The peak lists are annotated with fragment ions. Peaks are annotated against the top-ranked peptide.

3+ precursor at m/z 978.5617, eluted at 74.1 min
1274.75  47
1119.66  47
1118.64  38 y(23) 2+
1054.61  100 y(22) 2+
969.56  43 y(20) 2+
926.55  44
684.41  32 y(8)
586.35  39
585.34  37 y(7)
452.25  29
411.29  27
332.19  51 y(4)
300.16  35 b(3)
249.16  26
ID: ALDSPTLQGLSFIARPGELLAVVGPVGAGK
Estimated probability: 60%
Precursor neutral mass: 2932.663 Da

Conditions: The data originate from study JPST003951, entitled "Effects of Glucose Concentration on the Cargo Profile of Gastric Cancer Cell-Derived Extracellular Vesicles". The sample was prepared from Mus musculus. Proteins were subjected to digestion with trypsin. Spectra were acquired on Q Exactive.